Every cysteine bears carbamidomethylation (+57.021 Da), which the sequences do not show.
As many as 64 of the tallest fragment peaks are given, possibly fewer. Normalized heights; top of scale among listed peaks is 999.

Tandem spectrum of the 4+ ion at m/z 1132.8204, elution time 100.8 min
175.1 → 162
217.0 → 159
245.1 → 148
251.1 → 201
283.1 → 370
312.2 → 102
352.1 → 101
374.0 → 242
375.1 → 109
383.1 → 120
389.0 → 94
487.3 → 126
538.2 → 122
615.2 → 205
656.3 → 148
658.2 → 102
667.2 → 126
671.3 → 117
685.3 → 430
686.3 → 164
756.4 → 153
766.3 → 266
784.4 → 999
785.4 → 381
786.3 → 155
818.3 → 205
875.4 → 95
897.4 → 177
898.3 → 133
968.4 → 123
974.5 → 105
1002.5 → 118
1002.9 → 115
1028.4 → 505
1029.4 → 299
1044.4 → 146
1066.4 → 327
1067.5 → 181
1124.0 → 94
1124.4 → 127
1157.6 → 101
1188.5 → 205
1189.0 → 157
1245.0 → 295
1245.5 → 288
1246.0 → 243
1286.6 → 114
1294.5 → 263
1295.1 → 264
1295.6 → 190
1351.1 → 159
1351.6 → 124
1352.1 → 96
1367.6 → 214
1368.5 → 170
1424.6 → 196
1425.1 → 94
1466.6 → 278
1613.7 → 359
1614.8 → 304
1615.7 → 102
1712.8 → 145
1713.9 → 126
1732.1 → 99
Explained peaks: 175.1 (y1+) | 251.1 (b2+) | 312.2 (y2+) | 352.1 (b3+) | 383.1 (y3+) | 538.2 (b5+) | 656.3 (b12++) | 658.2 (y5+) | 667.2 (b6-H2O+) | 685.3 (b6+) | 686.3 (b6+ iso1) | 766.3 (b7-H2O+) | 784.4 (b7+) | 785.4 (b7+ iso1) | 818.3 (y6+) | 1002.5 (y16++) | 1028.4 (y8+) | 1029.4 (y8+ iso1) | 1066.4 (b10+) | 1067.5 (b10+ iso1) | 1124.0 (y18++) | 1188.5 (y19++) | 1245.0 (y20++) | 1295.1 (y21++) | 1351.1 (y22++) | 1367.6 (y11+) | 1368.5 (y11+ iso1) | 1424.6 (y23++) | 1466.6 (y12+) | 1613.7 (y13+) | 1614.8 (y13+ iso1) | 1712.8 (y14+) | 1713.9 (y14+ iso1) | 1732.1 (y28++)
Candidate sequences:
#1 LHTDAFVPGQPFELQFLVLENEYQVFVN[Ammonia-loss]NKPICQFAHR 35%
#2 LHTDAFVPGQPFELQFLVLENEYQVFVNN[Ammonia-loss]KPICQFAHR 35%
#3 something unlisted 30%
The site of the modification is ambiguous.
Precursor neutral mass: 4527.252 Da

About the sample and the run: Digestion: trypsin. These are HCD spectra. Low-resolution MS/MS; allow 0.5 m/z on fragment masses.